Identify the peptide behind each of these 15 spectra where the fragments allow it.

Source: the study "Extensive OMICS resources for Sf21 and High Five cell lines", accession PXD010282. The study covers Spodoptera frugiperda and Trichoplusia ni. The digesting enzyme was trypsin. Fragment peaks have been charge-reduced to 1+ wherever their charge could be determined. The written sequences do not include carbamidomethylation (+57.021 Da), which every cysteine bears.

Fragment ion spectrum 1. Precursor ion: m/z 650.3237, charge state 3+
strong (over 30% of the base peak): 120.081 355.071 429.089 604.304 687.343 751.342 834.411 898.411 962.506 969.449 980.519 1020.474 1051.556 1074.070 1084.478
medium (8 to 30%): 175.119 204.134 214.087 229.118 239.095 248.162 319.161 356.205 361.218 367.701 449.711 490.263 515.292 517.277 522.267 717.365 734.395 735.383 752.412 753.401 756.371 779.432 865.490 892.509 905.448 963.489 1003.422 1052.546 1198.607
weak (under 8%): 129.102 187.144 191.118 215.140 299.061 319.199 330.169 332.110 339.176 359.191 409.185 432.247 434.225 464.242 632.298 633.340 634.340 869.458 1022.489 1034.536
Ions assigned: 120.081 immonium F | 129.102 y1-H2O | 332.110 int(SED) | 490.263 y4 | 517.277 y9-H2O²⁺ | 898.411 b8 | 962.506 y8-H2O | 963.489 y8-NH3 | 969.449 b9 | 980.519 y8 | 1034.536 y9-NH3 | 1051.556 y9
Suggested sequence: LQPSEDEVAEIFTVPM(ox)K, probability 60%

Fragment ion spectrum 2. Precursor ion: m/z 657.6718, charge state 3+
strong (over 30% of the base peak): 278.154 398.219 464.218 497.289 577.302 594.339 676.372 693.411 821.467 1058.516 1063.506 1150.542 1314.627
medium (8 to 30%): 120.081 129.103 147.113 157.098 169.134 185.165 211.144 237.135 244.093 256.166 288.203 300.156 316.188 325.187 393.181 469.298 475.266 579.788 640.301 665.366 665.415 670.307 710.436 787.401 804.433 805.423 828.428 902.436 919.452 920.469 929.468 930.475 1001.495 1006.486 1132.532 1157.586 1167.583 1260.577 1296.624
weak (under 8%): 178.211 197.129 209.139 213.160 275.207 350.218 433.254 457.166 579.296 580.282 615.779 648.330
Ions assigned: 120.081 immonium F | 129.103 y1-H2O | 147.113 y1 | 169.134 int(VP-CO) | 185.165 int(VL-CO) | 197.129 int(VP) | 209.139 int(HV-CO) | 213.160 int(VL) | 237.135 int(HV) | 244.093 int(DQ) | 278.154 y2 | 300.156 int(LAD) | 325.187 int(PVQ) | 350.218 int(LHV) | 393.181 y3 | 398.219 b3 | 433.254 int(HVPV) | 464.218 y4 | 497.289 b4 | 577.302 y5 | 594.339 b5 | 648.330 b12²⁺ | 665.415 a6 | 676.372 y6 | 693.411 b6 | 787.401 y15²⁺ | 804.433 y7 | 821.467 b7 | 902.436 y8-NH3 | 919.452 y8 | 1006.486 y9 | 1063.506 y10 | 1132.532 y11-H2O | 1150.542 y11 | 1167.583 b11
Suggested sequence: FLHVPVQSGSDQVLADMK, probability 99%

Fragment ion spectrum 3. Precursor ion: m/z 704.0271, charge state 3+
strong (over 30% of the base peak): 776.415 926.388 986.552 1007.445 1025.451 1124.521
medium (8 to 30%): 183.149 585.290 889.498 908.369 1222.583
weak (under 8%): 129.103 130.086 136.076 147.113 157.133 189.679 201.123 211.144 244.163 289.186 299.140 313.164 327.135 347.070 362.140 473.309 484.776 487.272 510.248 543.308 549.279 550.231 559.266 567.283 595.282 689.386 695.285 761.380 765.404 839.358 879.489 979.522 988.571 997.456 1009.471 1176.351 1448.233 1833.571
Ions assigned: 129.103 y1-H2O | 130.086 y1-NH3 | 147.113 y1 | 183.149 int(PI-CO) | 201.123 y2-NH3 | 211.144 int(PI) | 289.186 y3 | 327.135 b4-H2O | 473.309 y5 | 484.776 y10-H2O²⁺ | 543.308 y11²⁺ | 585.290 int(PISSEA) | 595.282 b6 | 689.386 y7 | 776.415 y8 | 839.358 b8 | 889.498 y9 | 908.369 b9-H2O | 926.388 b9 | 986.552 y10 | 997.456 a10 | 1007.445 b10-H2O | 1025.451 b10 | 1124.521 b11
Suggested sequence: DSAAIHDESVVPISSEALAAK, probability 99%

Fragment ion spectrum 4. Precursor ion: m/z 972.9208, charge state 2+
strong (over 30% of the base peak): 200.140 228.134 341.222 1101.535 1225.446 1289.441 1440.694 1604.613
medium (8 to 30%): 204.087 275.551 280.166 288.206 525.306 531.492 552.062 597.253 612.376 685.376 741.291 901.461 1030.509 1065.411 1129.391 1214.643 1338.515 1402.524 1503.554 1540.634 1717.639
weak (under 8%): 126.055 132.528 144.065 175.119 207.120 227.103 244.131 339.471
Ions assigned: 200.140 a2 | 228.134 b2 | 244.131 y2-H2O | 341.222 b3 | 525.306 b5-H2O | 597.253 y5 | 1065.411 y9-CH4SO | 1129.391 y9 | 1225.446 y10-CH4SO | 1289.441 y10 | 1402.524 y11 | 1503.554 y12 | 1604.613 y13
Suggested sequence: NIITTICDEQCTM(ox)SDK, probability 90%

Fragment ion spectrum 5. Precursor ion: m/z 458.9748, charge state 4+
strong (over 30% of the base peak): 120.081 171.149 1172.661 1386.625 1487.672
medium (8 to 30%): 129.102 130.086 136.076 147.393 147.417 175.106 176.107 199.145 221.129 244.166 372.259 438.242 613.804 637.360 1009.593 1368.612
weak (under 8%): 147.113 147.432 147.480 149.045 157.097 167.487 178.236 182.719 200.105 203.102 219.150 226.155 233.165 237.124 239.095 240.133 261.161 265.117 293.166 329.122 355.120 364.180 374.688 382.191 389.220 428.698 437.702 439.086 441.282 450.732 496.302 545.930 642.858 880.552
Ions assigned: 120.081 immonium F | 129.102 y1-H2O | 130.086 y1-NH3 | 147.113 y1 | 171.149 a2 | 199.145 b2 | 226.155 y2-H2O | 244.166 y2 | 355.120 int(CGH) | 372.259 y3 | 613.804 y11²⁺ | 1368.612 y12-H2O | 1386.625 y12 | 1487.672 y13
Suggested sequence: VVFTCGHCGESVQKPK, probability 90%

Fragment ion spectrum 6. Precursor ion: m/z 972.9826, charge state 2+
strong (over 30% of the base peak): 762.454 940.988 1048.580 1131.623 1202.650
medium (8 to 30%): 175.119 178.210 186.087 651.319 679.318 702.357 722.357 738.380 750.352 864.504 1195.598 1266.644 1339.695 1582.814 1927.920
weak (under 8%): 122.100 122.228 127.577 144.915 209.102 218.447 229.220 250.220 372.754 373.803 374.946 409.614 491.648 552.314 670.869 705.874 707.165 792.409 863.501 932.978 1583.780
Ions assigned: 175.119 y1 | 186.087 b2 | 552.314 y4 | 651.319 a7 | 679.318 b7 | 702.357 y12²⁺ | 722.357 a8 | 750.352 b8 | 762.454 y6 | 863.501 y7 | 940.988 precursor-CH4SO²⁺ | 1048.580 y9 | 1131.623 y10-CH4SO | 1195.598 y10 | 1202.650 y11-CH4SO | 1266.644 y11
Suggested sequence: ANIGDAHAM(ox)GQTPITYIR, probability 99%

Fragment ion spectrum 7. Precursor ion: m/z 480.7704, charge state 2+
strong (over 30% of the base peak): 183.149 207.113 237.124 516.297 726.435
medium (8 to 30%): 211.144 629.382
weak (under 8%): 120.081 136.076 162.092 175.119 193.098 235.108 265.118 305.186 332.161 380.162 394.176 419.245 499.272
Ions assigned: 120.081 immonium F | 175.119 y1 | 183.149 int(PL-CO) | 207.113 a2 | 211.144 int(PL) | 235.108 b2 | 332.161 b3 | 419.245 y3 | 499.272 y4-NH3 | 516.297 y4 | 629.382 y5 | 726.435 y6
Suggested sequence: SFPLPMLR, probability 99%

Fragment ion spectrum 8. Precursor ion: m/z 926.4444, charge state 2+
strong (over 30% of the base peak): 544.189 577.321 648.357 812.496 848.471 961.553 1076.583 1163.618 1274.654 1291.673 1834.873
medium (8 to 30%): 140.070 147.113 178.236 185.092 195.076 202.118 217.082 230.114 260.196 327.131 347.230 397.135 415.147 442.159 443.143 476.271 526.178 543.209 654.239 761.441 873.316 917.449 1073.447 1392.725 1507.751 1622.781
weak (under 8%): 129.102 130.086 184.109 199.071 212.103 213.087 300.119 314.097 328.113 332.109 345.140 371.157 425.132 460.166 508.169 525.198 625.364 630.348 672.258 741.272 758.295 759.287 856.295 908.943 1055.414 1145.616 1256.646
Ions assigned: 129.102 y1-H2O | 130.086 y1-NH3 | 147.113 y1 | 199.071 int(TD-H2O) | 202.118 a2 | 212.103 b2-H2O | 213.087 b2-NH3 | 217.082 int(TD) | 230.114 b2 | 260.196 y2 | 314.097 int(TDD-H2O) | 327.131 b3-H2O | 328.113 b3-NH3 | 332.109 int(TDD) | 345.140 b3 | 347.230 y3 | 442.159 b4-H2O | 443.143 b4-NH3 | 460.166 b4 | 476.271 y4 | 543.209 b5-H2O | 544.189 b5-NH3 | 577.321 y5 | 630.348 y6-H2O | 648.357 y6 | 758.295 b7-H2O | 759.287 b7-NH3 | 761.441 y7 | 848.471 y8 | 873.316 b8-H2O | 917.449 precursor-H2O²⁺ | 961.553 y9 | 1073.447 b10-H2O | 1076.583 y10 | 1145.616 y11-H2O | 1163.618 y11 | 1274.654 y12-NH3 | 1291.673 y12 | 1392.725 y13 | 1507.751 y14 | 1622.781 y15
Suggested sequence: QTDDTQSDLSIATESLK, probability 99%

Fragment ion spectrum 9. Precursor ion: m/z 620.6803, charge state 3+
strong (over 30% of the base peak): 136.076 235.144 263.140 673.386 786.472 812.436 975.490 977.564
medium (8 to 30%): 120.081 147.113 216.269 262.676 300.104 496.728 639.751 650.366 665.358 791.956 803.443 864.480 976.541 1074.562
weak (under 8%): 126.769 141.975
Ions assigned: 120.081 immonium F | 136.076 immonium Y | 147.113 y1 | 235.144 int(YV-CO) | 263.140 int(YV) | 665.358 b6 | 673.386 y6 | 786.472 y7 | 812.436 b7 | 864.480 y15-H2O²⁺ | 975.490 b8 | 1074.562 b9
Suggested sequence: NKPLPDFYVIGLQEVK, probability 90%

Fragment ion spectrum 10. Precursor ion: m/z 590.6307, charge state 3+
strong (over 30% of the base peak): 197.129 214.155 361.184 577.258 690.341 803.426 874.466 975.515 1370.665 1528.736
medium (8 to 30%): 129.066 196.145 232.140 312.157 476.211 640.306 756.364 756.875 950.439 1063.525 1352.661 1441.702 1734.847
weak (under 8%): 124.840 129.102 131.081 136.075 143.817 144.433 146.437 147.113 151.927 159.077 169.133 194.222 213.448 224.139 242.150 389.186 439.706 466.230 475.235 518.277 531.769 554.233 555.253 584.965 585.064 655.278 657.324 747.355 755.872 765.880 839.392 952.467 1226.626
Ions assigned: 129.066 int(AG) | 131.081 int(SA-CO) | 159.077 int(SA) | 214.155 a2 | 224.139 b2-H2O | 232.140 y2 | 242.150 b2 | 312.157 b3-NH3 | 361.184 y3 | 389.186 b8-H2O²⁺ | 439.706 b9-H2O²⁺ | 476.211 y4 | 531.769 b11-H2O²⁺ | 577.258 y5 | 640.306 b7-H2O | 657.324 y12²⁺ | 690.341 y6 | 755.872 y15-H2O²⁺ | 756.364 y15-NH3²⁺ | 803.426 y7 | 874.466 y8 | 950.439 b10-NH3 | 975.515 y9 | 1063.525 b11-NH3 | 1352.661 y13-H2O | 1370.665 y13 | 1441.702 y14 | 1528.736 y15
Suggested sequence: QISAGSNHTAILTDEGR, probability 99%

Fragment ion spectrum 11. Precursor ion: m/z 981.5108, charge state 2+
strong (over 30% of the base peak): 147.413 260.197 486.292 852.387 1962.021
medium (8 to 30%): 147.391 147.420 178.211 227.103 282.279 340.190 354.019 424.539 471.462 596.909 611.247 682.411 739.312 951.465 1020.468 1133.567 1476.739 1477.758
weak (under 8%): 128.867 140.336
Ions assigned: 227.103 int(EP) | 260.197 y2 | 340.190 int(IEP) | 486.292 y4 | 611.247 b5 | 682.411 y6 | 739.312 b6 | 852.387 b7 | 951.465 b8 | 1020.468 b9-H2O | 1133.567 b10-H2O | 1476.739 b13 | 1962.021 precursor
Suggested sequence: TNEHEQLVSIEPVPELK, probability 90%

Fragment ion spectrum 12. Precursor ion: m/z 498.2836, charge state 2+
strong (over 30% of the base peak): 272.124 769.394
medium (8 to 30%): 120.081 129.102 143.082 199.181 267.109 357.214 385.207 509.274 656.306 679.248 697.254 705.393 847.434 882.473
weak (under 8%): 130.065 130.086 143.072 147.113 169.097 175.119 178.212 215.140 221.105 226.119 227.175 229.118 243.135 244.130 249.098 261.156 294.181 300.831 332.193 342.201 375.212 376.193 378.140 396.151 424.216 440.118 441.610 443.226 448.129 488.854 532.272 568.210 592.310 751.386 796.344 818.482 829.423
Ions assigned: 120.081 immonium F | 129.102 y1-H2O | 130.086 y1-NH3 | 147.113 y1 | 199.181 a2 | 227.175 b2 | 294.181 y2 | 376.193 y6-H2O²⁺ | 509.274 y4 | 592.310 y5-CH4SO | 656.306 y5 | 705.393 y6-CH4SO | 751.386 y6-H2O | 769.394 y6 | 818.482 y7-CH4SO | 882.473 y7
Suggested sequence: IILM(ox)TNFK, probability 99%

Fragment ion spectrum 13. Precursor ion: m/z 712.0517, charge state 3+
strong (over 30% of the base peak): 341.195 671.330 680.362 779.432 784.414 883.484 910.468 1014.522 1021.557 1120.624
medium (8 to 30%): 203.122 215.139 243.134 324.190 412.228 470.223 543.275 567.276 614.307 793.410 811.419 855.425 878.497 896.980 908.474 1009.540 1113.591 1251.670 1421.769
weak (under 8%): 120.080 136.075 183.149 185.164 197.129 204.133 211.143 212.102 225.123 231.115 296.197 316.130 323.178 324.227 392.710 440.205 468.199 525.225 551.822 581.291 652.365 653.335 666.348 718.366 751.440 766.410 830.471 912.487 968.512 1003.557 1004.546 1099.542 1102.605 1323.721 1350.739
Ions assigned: 183.149 int(PI-CO) | 197.129 int(VP) | 203.122 int(VM-CO) | 204.133 y2 | 211.143 int(PI) | 215.139 a2 | 225.123 b2-H2O | 231.115 int(VM) | 243.134 b2 | 324.190 b3-H2O | 341.195 y3 | 392.710 y8²⁺ | 412.228 y4 | 470.223 int(PKDE) | 543.275 y5 | 567.276 int(PKDEP) | 614.307 y6 | 671.330 y7 | 680.362 int(PKDEPI) | 784.414 y8 | 793.410 b7-H2O | 811.419 b7 | 883.484 y9 | 896.980 y17²⁺ | 908.474 b8 | 1003.557 b9-H2O | 1014.522 y10 | 1021.557 b9 | 1102.605 b10-H2O | 1113.591 y11 | 1120.624 b10 | 1251.670 b11 | 1323.721 y13 | 1350.739 b12
Suggested sequence: ELVPKDEPIVMVIGAMAHGK, probability 99%

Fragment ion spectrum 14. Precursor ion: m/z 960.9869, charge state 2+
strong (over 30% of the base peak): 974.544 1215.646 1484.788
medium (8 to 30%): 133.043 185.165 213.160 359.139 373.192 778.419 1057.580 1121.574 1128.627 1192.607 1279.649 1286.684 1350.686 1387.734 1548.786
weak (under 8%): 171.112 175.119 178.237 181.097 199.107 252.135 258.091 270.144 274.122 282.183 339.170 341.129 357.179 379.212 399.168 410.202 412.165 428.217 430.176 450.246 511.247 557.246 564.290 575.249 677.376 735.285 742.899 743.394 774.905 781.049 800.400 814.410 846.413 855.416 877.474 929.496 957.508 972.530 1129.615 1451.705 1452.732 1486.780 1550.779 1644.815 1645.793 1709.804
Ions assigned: 133.043 immonium C(cam) | 171.112 int(PT-CO) | 175.119 y1 | 181.097 int(PT-H2O) | 185.165 a2 | 199.107 int(PT) | 213.160 b2 | 252.135 int(PTA-H2O) | 258.091 int(CP) | 270.144 int(PTA) | 274.122 int(IC) | 341.129 int(CPT-H2O) | 357.179 int(PTAS) | 359.139 int(CPT) | 373.192 b3 | 379.212 y3 | 428.217 int(PTASA) | 430.176 int(CPTA) | 450.246 y4 | 564.290 y5 | 575.249 int(PTASAM(ox)) | 677.376 y6 | 742.899 y15-CH4SO²⁺ | 743.394 y15-CH4SO²⁺ iso1 | 774.905 y15²⁺ | 778.419 y7 | 800.400 b8 | 957.508 y9-NH3 | 974.544 y9 | 1057.580 y10-CH4SO | 1121.574 y10 | 1192.607 y11 | 1215.646 y12-CH4SO | 1279.649 y12 | 1286.684 y13-CH4SO | 1350.686 y13 | 1387.734 y14-CH4SO | 1484.788 y15-CH4SO | 1548.786 y15 | 1644.815 y16-CH4SO
Suggested sequence: VICPTASAM(ox)PVTLNAGFR, probability 99%

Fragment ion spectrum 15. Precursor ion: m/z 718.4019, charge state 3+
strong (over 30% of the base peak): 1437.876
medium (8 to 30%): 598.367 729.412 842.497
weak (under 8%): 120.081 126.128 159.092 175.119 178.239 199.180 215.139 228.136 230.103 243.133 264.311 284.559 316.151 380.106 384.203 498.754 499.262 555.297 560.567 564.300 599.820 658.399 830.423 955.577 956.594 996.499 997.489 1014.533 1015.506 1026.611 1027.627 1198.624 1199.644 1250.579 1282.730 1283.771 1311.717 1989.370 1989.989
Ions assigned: 120.081 immonium F | 175.119 y1 | 384.203 b3 | 498.754 b9-H2O²⁺ | 555.297 b10-H2O²⁺ | 564.300 b10²⁺ | 598.367 y5 | 599.820 b11²⁺ | 729.412 y6 | 830.423 b7 | 842.497 y7 | 955.577 y8 | 996.499 b9-H2O | 1026.611 y9 | 1198.624 b11 | 1311.717 b12
Suggested sequence: FVHFIDAPSLALIMPVVQR, probability 90%